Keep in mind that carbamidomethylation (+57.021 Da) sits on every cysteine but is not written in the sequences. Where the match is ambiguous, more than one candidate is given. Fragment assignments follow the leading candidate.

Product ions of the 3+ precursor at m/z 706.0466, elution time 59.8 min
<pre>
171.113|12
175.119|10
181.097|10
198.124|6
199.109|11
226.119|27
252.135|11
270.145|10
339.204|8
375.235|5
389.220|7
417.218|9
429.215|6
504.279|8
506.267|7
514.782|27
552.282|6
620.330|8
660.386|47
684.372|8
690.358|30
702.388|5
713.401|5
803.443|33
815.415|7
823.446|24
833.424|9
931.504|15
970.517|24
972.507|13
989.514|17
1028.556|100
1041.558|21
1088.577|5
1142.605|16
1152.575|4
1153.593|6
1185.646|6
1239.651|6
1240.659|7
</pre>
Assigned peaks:
m/z 171.113: int. PT-CO
m/z 175.119: y1
m/z 181.097: int. PT-H2O
m/z 198.124: int. PQ-CO
m/z 199.109: int. PT
m/z 226.119: int. PQ
m/z 339.204: int. PQI
m/z 375.235: y3
m/z 417.218: b7++
m/z 429.215: int. IWE
m/z 504.279: y4
m/z 506.267: y8-NH3++
m/z 514.782: y8++
m/z 684.372: b6-H2O
m/z 690.358: y5
m/z 702.388: b6
m/z 803.443: y6
m/z 815.415: b7-H2O
m/z 833.424: b7
m/z 931.504: y7
m/z 989.514: b9
m/z 1028.556: y8
m/z 1088.577: b10
m/z 1185.646: b11
Putative IDs:
1. EFKPTVMVGVPQIWETVR (confidence 99%)
Mods: none
Elemental formula: C98H154N24O26S
Explained intensity: 64%
Cleavages seen: 10 of 17
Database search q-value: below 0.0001
Source protein: AMP-dependent synthetase/ligase domain-containing protein (FUG_LOCUS588, A0A2H3FY02)
Position in protein: 353-370
Neutral mass: 2115.118 Da

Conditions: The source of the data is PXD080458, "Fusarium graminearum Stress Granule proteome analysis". Organism(s): Fusarium graminearum. Recorded for this sample: extract: stress granule-enriched fraction. The protease used was trypsin. Measured on Q Exactive.